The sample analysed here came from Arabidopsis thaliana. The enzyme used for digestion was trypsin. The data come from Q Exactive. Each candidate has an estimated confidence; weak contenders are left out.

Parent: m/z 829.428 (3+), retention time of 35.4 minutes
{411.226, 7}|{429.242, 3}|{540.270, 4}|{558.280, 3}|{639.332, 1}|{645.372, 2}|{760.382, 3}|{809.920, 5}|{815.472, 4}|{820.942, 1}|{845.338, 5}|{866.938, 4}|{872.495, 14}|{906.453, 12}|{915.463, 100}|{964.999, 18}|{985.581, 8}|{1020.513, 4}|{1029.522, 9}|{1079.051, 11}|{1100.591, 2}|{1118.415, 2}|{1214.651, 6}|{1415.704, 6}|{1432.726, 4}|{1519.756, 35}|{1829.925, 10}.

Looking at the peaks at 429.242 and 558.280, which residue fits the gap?
Observed 129.038, residue mass 129.043, matched to glutamate (E).

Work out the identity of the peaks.
y5 645.372, y7 +GL 815.472, y8 +G 872.495, y9 +I 985.581, y11 +ND 1214.651, y12 +W(+31.99) 1432.726, y13 +S 1519.756, y13(2+) 760.382, y14(2+) +V 809.920, y15(2+) +N 866.938, y16 +P 1829.925, y16(2+) 915.463, y17(2+) +V 964.999, y18(2+) +E 1029.522, y19(2+) +V 1079.051, b4 429.242, b5 +E 558.280, y12-17 1415.704, y16-18(2+) 906.453, y18-18(2+) 1020.513, b4-18 411.226, b5-18 540.270, b6-18 639.332

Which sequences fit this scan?
ETVVEVPNVSW(+31.99)NDIGGLENVKR - strong, 90%

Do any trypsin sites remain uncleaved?
1 (after K21).

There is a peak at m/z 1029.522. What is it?
m/z 1029.522 is labelled y18(2+), which refers to the last 18 residues (EVPNVSWNDIGGLENVKR), charge 2+.